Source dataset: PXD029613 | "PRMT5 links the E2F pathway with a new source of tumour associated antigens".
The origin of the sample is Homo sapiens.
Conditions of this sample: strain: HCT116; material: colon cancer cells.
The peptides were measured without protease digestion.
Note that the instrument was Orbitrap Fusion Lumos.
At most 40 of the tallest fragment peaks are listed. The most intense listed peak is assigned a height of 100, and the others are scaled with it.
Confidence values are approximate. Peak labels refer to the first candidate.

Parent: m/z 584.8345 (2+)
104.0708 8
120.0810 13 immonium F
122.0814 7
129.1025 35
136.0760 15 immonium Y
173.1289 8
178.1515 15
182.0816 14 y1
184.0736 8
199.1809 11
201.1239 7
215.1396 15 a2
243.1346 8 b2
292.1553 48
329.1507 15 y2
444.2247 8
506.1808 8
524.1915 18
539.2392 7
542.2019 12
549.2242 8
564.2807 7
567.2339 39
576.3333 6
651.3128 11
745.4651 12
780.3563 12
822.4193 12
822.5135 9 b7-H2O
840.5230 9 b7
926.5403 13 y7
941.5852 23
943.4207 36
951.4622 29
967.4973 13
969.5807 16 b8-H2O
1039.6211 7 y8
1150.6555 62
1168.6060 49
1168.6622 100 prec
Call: ELEKKVLFY
Confidence in the match: 99%
PTMs: none
Precursor error: +0.4 ppm
Share of listed intensity explained: 31%
Bond coverage: 4 of 8
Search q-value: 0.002
Source protein: Serine/threonine-protein kinase MRCK beta (CDC42BPB, Q9Y5S2)
Residues: 689-697
Protein's organism: Homo sapiens
Neutral mass: 1167.654 Da
Order taken from the database: E3-L7